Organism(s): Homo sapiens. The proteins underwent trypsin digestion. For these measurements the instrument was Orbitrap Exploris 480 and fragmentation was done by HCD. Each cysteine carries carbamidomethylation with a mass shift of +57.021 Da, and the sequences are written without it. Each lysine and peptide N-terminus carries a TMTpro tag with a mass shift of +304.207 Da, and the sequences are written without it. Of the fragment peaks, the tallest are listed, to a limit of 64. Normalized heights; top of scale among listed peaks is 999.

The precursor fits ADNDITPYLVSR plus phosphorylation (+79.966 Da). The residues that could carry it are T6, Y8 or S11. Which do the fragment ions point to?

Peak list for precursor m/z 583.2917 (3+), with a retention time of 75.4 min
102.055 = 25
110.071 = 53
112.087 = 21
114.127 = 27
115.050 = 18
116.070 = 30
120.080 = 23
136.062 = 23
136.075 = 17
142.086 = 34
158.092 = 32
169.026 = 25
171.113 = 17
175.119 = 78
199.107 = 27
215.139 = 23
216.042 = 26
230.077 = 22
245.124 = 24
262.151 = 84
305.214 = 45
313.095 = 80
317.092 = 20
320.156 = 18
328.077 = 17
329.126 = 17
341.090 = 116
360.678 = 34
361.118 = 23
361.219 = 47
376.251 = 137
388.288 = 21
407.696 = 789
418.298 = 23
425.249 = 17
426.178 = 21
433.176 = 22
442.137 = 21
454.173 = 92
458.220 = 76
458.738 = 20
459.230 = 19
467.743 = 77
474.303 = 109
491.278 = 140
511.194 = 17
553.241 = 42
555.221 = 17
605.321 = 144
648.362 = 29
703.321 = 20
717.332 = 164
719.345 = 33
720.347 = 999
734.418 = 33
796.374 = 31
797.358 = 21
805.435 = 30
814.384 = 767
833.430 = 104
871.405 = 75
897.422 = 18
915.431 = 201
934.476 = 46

Placement on Y8 fits y6^2+ at 407.696, y5 at 717.332 and y6 at 814.384; placement on T6 does not. What is seen for y2 at 262.151, y3 at 361.219 and y4 at 474.303 fits Y8 and does not fit S11. Answer: Y8 (ADNDITPY[Phospho]LVSR).

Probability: 99%
Assigned peaks: 112.09 (Imm-R-NH3), 136.08 (Imm-Y), 158.09 (y1-NH3), 171.11 (int. TP-CO), 175.12 (y1), 199.11 (int. TP), 215.14 (int. IT), 216.04 (Imm-Y(ph)), 230.08 (int. DN), 245.12 (y2-NH3), 262.15 (y2), 305.21 (tag ion), 313.10 (int. PY[Phospho]-CO), 341.09 (int. PY[Phospho]), 361.22 (y3), 376.25 (b1), 407.70 (y6^2+), 442.14 (int. TPY[Phospho]), 454.17 (int. PY[Phospho]L), 458.22 (y7^2+), 474.30 (y4), 491.28 (b2), 553.24 (int. PY[Phospho]LV), 555.22 (int. ITPY[Phospho]), 605.32 (b3), 703.32 (b4-NH3), 717.33 (y5), 720.35 (b4), 796.37 (y6-H2O), 797.36 (y6-NH3), 805.44 (a5), 814.38 (y6), 833.43 (b5), 897.42 (y7-H2O), 915.43 (y7), 934.48 (b6)